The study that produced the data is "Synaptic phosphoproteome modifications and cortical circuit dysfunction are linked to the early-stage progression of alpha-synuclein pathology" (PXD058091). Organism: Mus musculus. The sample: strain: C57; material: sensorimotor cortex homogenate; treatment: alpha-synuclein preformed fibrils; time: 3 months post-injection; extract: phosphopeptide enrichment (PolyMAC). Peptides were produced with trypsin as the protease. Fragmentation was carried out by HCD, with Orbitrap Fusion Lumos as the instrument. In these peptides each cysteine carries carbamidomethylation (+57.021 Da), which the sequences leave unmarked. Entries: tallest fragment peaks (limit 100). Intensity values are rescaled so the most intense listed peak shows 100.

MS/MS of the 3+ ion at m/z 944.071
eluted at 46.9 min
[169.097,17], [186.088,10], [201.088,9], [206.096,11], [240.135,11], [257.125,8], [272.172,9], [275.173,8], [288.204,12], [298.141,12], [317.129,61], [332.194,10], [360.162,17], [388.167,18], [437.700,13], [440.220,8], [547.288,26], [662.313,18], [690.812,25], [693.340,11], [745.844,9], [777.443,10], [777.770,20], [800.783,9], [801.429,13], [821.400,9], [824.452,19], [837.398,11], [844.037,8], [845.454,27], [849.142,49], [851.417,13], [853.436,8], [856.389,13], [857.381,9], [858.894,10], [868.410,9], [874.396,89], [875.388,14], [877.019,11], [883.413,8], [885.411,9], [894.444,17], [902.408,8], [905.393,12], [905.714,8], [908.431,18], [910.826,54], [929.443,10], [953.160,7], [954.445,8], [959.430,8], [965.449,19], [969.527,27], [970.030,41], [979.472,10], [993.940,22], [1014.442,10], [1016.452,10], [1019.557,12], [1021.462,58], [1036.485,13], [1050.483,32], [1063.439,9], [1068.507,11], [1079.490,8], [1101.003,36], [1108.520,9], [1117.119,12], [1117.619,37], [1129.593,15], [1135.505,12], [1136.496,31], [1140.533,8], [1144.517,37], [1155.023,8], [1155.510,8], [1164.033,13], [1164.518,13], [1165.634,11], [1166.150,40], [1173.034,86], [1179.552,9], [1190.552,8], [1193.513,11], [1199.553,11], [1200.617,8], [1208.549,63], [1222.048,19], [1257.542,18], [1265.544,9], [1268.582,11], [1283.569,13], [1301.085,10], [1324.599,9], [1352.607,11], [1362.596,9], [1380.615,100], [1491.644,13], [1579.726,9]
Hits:
1. MGQAGSTIS[+79.9663]NSHAQPFDFPDDSQNAK | 98%
Molecular formula: C115H173N34O46PS
Matched intensity: 50%
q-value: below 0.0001
Residues the ladder does not order: M1-Q3, S6-S9, A13-Q14, P19-D20, S22-Q23, N24-K26
What each peak is: 186.088: internal GQ; 257.125: internal GQA; 317.129: b3; 332.194: y3; 388.167: b4; 437.700: y8++; 547.288: y5; 662.313: y6; 690.812: y12++; 745.844: y13-H2O++; 856.389: y8-H2O; 857.381: y8-NH3; 858.894: y15++; 874.396: y8; 902.408: y16++; 959.430: y17++; 993.940: y18-H3PO4++; 1016.452: b11-H3PO4; 1021.462: y9; 1050.483: y19-H3PO4++; 1101.003: y20-H3PO4++; 1136.496: y10; 1144.517: y21-H3PO4++; 1173.034: y22-H3PO4++; 1193.513: y21++; 1208.549: y23-H3PO4++; 1257.542: y23++; 1265.544: y11-H2O; 1283.569: y11; 1301.085: y25-H3PO4++; 1352.607: b14-H3PO4; 1362.596: y12-H2O; 1380.615: y12; 1491.644: y13-NH3; 1579.726: y14